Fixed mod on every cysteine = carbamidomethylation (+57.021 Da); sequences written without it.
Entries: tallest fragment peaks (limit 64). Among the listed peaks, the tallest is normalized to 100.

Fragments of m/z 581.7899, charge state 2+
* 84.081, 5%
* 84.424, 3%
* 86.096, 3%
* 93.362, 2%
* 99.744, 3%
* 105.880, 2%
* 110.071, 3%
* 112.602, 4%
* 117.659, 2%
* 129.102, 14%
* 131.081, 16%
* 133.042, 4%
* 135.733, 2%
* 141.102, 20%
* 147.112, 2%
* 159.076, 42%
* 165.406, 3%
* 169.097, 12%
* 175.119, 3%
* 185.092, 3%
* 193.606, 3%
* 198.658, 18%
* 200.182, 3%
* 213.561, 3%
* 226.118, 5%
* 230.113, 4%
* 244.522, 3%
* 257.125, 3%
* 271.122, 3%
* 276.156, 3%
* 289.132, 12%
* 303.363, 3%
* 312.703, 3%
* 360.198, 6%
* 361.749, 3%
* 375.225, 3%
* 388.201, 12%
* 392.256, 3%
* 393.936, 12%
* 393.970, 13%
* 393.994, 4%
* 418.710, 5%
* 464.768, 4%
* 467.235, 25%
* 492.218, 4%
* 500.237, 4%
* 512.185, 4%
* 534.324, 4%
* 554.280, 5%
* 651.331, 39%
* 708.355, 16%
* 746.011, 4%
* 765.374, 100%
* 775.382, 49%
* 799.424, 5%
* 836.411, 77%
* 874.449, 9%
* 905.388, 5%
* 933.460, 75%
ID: CKVPSSEVEK (probable)
Modified residues: only the fixed ones
Molecular formula: C48H83N13O18S
Monoisotopic mass: 1161.5700 Da
Precursor error: -4.1 ppm
Share of listed intensity explained: 17%
Backbone bonds with an ion: 5 of 9
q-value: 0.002
Fragment annotation:
* 84.081, 5% (imm K-NH3)
* 84.424, 3% (unassigned)
* 86.096, 3% (unassigned)
* 93.362, 2% (unassigned)
* 99.744, 3% (unassigned)
* 105.880, 2% (unassigned)
* 110.071, 3% (unassigned)
* 112.602, 4% (unassigned)
* 117.659, 2% (unassigned)
* 129.102, 14% (y1-H2O)
* 131.081, 16% (unassigned)
* 133.042, 4% (a1)
* 135.733, 2% (unassigned)
* 141.102, 20% (unassigned)
* 147.112, 2% (y1)
* 159.076, 42% (unassigned)
* 165.406, 3% (unassigned)
* 169.097, 12% (unassigned)
* 175.119, 3% (unassigned)
* 185.092, 3% (unassigned)
* 193.606, 3% (unassigned)
* 198.658, 18% (unassigned)
* 200.182, 3% (unassigned)
* 213.561, 3% (unassigned)
* 226.118, 5% (unassigned)
* 230.113, 4% (unassigned)
* 244.522, 3% (unassigned)
* 257.125, 3% (unassigned)
* 271.122, 3% (b2-H2O)
* 276.156, 3% (y2)
* 289.132, 12% (b2)
* 303.363, 3% (unassigned)
* 312.703, 3% (unassigned)
* 360.198, 6% (unassigned)
* 361.749, 3% (unassigned)
* 375.225, 3% (y3)
* 388.201, 12% (b3)
* 392.256, 3% (unassigned)
* 393.936, 12% (unassigned)
* 393.970, 13% (unassigned)
* 393.994, 4% (unassigned)
* 418.710, 5% (unassigned)
* 464.768, 4% (unassigned)
* 467.235, 25% (unassigned)
* 492.218, 4% (unassigned)
* 500.237, 4% (unassigned)
* 512.185, 4% (unassigned)
* 534.324, 4% (unassigned)
* 554.280, 5% (b5-H2O)
* 651.331, 39% (unassigned)
* 708.355, 16% (unassigned)
* 746.011, 4% (unassigned)
* 765.374, 100% (unassigned)
* 775.382, 49% (y7)
* 799.424, 5% (unassigned)
* 836.411, 77% (unassigned)
* 874.449, 9% (y8)
* 905.388, 5% (unassigned)
* 933.460, 75% (unassigned)

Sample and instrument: The sample was sourced from Schistosoma mansoni. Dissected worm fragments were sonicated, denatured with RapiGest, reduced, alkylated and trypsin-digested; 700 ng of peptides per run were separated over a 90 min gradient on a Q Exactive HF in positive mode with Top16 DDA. Conditions of this sample: material: esophageal fragment of adult worm; time: adult, 45 days after mouse infection. Proteins were digested with trypsin. MS instrument: Q Exactive HF.